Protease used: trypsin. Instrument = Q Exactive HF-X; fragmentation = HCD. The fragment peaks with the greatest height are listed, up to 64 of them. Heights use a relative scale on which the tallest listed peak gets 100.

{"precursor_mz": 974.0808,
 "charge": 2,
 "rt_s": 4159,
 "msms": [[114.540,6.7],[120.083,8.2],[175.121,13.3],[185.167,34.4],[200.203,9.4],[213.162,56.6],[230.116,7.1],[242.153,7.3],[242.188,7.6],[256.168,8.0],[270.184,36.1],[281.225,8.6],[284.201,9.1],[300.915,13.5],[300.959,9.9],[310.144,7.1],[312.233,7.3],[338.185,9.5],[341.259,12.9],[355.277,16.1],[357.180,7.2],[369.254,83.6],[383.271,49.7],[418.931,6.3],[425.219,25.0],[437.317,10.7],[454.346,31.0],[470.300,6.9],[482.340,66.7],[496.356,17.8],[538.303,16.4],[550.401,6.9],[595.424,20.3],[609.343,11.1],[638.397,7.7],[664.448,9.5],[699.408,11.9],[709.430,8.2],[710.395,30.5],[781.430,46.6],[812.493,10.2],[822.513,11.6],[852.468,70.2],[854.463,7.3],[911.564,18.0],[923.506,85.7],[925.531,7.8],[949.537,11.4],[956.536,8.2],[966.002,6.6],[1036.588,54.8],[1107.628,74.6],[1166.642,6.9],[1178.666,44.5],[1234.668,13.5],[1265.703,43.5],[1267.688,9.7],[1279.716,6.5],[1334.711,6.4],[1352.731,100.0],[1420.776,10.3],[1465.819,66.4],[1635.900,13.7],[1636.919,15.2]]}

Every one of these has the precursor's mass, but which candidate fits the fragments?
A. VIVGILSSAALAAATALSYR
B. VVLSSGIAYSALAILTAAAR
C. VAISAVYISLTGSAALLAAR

A

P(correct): 99%
What each peak is: 175.121 [y1], 185.167 [a2], 213.162 [b2], 230.116 [SAA internal], 256.168 [AAL internal], 270.184 [IVG internal], 284.201 [GIL internal], 312.233 [b3], 338.185 [y2], 341.259 [a4], 369.254 [b4], 383.271 [IVGI internal], 425.219 [y3], 454.346 [a5], 482.340 [b5], 538.303 [y4], 595.424 [b6], 609.343 [y5], 664.448 [b7-H2O], 710.395 [y6], 781.430 [y7], 822.513 [b9-H2O], 852.468 [y8], 911.564 [b10], 923.506 [y9], 1036.588 [y10], 1107.628 [y11], 1178.666 [y12], 1265.703 [y13], 1334.711 [y14-H2O], 1352.731 [y14], 1465.819 [y15]